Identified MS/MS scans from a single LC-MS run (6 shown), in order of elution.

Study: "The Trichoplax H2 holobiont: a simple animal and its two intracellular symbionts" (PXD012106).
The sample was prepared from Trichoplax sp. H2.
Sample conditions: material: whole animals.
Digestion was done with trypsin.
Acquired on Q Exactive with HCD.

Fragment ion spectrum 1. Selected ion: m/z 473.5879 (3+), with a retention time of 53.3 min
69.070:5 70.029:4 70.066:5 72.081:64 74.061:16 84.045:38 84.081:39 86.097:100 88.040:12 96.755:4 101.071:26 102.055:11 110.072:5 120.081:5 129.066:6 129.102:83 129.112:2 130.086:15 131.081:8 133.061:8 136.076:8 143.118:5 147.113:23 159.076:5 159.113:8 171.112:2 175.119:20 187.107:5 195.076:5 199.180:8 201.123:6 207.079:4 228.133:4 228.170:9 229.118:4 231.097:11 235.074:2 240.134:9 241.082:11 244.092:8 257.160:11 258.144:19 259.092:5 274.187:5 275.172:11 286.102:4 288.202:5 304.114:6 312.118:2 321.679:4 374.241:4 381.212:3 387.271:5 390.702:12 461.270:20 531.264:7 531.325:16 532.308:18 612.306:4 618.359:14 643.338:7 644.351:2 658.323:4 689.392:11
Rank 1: VKTSDIDQASVQK - 0.99
Matched peaks:
m/z 72.081: Imm-V
m/z 74.061: y1^2+
m/z 84.045: Imm-Q-NH3
m/z 84.081: Imm-K-NH3
m/z 86.097: Imm-L/I
m/z 88.040: Imm-D
m/z 101.071: Imm-Q
m/z 129.102: y1-H2O
m/z 130.086: y1-NH3
m/z 147.113: y1
m/z 228.170: b2
m/z 257.160: y2-H2O
m/z 258.144: y2-NH3
m/z 275.172: y2
m/z 286.102: int TSD-H2O
m/z 304.114: int TSD
m/z 321.679: y6-H2O^2+
m/z 374.241: y3
m/z 461.270: y4
m/z 532.308: y5
m/z 643.338: y6-NH3
m/z 644.351: b6
Probable second peptide in the scan: EEASGSLVR (2+), giving y1 175.119, b2 259.092, y2 274.187, y3 387.271, y5 531.325, y6 618.359, y7 689.392

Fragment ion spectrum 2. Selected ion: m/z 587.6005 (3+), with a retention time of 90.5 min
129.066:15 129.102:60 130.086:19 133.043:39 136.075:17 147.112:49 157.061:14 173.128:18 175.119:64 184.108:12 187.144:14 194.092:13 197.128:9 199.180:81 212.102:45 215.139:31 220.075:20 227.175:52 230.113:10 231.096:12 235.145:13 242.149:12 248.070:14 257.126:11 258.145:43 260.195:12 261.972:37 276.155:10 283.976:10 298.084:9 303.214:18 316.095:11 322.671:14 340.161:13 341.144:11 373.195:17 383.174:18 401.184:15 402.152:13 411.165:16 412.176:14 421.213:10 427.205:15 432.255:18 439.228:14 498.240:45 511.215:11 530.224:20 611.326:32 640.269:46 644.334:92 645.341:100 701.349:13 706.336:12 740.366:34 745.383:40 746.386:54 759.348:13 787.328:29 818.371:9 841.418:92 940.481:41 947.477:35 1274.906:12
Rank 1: C(cam)SDTQQTVTEIAHDR - 0.99
Matched peaks:
m/z 133.043: a1
m/z 175.119: y1
m/z 220.075: a2
m/z 248.070: b2
m/z 421.213: y7^2+
m/z 427.205: y3
m/z 498.240: y4
m/z 611.326: y5
m/z 740.366: y6
m/z 841.418: y7
m/z 940.481: y8

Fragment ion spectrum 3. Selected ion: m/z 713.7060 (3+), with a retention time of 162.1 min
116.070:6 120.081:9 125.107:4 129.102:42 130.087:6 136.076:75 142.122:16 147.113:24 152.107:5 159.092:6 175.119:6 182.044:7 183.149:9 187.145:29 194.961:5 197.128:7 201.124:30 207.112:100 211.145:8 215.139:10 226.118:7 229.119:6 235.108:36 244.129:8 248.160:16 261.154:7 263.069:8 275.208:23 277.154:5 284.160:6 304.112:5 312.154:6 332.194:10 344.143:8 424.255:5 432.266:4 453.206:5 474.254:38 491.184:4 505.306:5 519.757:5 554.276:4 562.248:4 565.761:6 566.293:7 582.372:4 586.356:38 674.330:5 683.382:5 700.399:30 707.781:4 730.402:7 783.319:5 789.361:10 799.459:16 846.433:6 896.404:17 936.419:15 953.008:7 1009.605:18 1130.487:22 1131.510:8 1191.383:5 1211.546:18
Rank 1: AYIDSHIQSDPLVNPVDKK - 0.90
Matched peaks:
m/z 129.102: y1-H2O
m/z 130.087: y1-NH3
m/z 136.076: Imm-Y
m/z 147.113: y1
m/z 183.149: int PL-CO
m/z 197.128: int PV
m/z 201.124: int ID-CO
m/z 207.112: a2
m/z 211.145: int PL
m/z 229.119: int ID
m/z 235.108: b2
m/z 244.129: int DK
m/z 275.208: y2
m/z 277.154: int YI
m/z 312.154: int PVD
m/z 424.255: int PLVN
m/z 453.206: int IDSH
m/z 505.306: y9^2+
m/z 565.761: b10^2+
m/z 586.356: y5
m/z 700.399: y6
m/z 953.008: y17^2+
m/z 1009.605: y9

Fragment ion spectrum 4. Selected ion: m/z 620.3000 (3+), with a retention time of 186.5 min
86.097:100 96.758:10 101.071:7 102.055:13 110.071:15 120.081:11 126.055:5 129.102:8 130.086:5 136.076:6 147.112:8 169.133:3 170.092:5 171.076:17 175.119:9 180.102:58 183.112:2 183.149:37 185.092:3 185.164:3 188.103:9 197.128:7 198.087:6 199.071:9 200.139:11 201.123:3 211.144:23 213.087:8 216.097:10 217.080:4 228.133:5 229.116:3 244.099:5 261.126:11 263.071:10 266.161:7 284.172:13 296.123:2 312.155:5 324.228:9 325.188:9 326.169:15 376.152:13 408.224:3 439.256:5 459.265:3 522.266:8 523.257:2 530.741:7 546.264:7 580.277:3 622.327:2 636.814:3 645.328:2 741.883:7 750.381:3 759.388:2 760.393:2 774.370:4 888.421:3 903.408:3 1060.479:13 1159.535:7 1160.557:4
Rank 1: QSPINLDTSEEVFDHK - 0.90
Matched peaks:
m/z 86.097: Imm-L/I
m/z 101.071: a1
m/z 102.055: Imm-E
m/z 110.071: Imm-H
m/z 120.081: Imm-F
m/z 129.102: y1-H2O
m/z 130.086: y1-NH3
m/z 147.112: y1
m/z 188.103: a2
m/z 198.087: b2-H2O
m/z 199.071: b2-NH3
m/z 216.097: b2
m/z 266.161: y2-H2O
m/z 284.172: y2
m/z 296.123: b3-NH3
m/z 325.188: int PIN
m/z 408.224: b4-H2O
m/z 522.266: b5-H2O
m/z 523.257: b5-NH3
m/z 546.264: y4
m/z 645.328: y5
m/z 750.381: b7-H2O
m/z 774.370: y6
m/z 903.408: y7

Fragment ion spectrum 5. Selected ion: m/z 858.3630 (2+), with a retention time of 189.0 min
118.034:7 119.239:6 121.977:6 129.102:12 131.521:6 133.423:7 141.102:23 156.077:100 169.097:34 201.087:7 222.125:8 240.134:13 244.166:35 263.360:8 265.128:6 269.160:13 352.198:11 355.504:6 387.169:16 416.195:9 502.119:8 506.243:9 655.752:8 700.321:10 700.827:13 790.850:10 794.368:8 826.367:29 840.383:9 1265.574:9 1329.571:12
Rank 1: APAM(ox)FYQC(cam)SDIM(ox)IH - 0.90
Matched peaks:
m/z 141.102: a2
m/z 156.077: y1
m/z 169.097: b2
m/z 222.125: b3-H2O
m/z 240.134: b3
m/z 269.160: y2
m/z 352.198: y3-CH4SO
m/z 387.169: b4
m/z 416.195: y3
m/z 826.367: prec-CH4SO^2+

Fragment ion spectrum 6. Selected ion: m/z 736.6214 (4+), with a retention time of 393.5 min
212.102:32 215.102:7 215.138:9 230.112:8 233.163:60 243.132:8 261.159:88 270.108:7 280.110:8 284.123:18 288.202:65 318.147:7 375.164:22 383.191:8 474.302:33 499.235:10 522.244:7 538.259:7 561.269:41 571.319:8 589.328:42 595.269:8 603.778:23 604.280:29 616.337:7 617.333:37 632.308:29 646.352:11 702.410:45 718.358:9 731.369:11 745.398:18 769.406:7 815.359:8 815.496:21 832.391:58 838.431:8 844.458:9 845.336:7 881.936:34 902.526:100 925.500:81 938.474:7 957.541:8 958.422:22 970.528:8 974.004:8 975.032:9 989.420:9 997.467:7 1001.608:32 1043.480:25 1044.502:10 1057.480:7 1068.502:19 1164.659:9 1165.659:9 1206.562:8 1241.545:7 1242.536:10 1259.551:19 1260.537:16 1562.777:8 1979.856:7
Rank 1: FPTDYPLYAISTLDDHHIVLAGGGGSAR - 0.90
Matched peaks:
m/z 561.269: y7
m/z 616.337: y13^2+
m/z 632.308: y8
m/z 731.369: y15^2+
m/z 745.398: y9
m/z 838.431: y17^2+
m/z 844.458: y10
m/z 881.936: y18^2+
m/z 938.474: y19^2+
m/z 957.541: y11
m/z 974.004: y20^2+
m/z 997.467: b8
m/z 1068.502: b9